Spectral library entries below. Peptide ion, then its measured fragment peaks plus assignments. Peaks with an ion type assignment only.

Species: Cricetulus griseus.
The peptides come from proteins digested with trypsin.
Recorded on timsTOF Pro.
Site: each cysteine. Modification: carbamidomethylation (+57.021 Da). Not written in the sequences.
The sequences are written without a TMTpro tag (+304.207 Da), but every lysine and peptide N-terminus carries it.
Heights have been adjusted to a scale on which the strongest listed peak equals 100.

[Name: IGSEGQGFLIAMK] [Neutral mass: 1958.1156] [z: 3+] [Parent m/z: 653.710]
120.082	100 "immonium F"
390.301	2 "a1"
418.297	7 "b1"
451.321	16 "y1"
475.324	6 "b2"
544.339	4 "b3-H2O"
562.347	10 "b3"
582.358	23 "y2"
663.396	2 "a4"
691.394	22 "b4"
748.415	13 "b5"
766.484	17 "y4"
848.476	6 "a6"
876.478	8 "b6"
915.488	10 "b7-H2O"
933.491	51 "b7"
1052.570	9 "a8"
1080.562	8 "b8"
Estimated probability: 0.99

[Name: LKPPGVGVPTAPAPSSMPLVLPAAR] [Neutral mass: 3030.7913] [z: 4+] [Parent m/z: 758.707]
104.054	4 "immonium M"
158.095	13 "y1-NH3"
175.119	6 "y1"
252.135	2 "PPG internal"
310.212	4 "PLV internal"
397.219	6 "y4-NH3"
414.246	11 "y4"
417.297	2 "b2-NH3(2+)"
438.236	4 "PTAPA internal"
527.334	8 "y5"
626.398	11 "y6"
670.440	2 "b8-NH3(2+)"
727.475	3 "b9(2+)"
739.483	19 "y7"
768.984	6 "b10-H2O(2+)"
777.993	7 "b10(2+)"
813.515	9 "b11(2+)"
836.532	64 "y8"
850.604	26 "b2"
919.656	2 "a3"
947.646	5 "b3"
967.577	6 "y9"
1101.724	11 "b5"
1200.778	23 "b6"
1238.695	3 "y12"
1257.818	78 "b7"
1328.892	32 "a8"
1356.898	100 "b8"
Estimated probability: 0.99

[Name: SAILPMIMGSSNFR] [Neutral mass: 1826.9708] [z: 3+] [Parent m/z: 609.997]
120.082	66 "immonium F"
392.247	12 "b1"
419.209	9 "y3-NH3"
435.287	13 "a2"
445.273	6 "b2-H2O"
463.284	76 "b2"
548.370	16 "a3"
576.365	96 "b3"
650.281	4 "y6-NH3"
661.453	4 "a4"
667.315	44 "y6"
689.449	100 "b4"
786.491	8 "b5"
798.353	89 "y7"
911.440	30 "y8"
1042.478	12 "y9"
1139.543	7 "y10"
Estimated probability: 0.99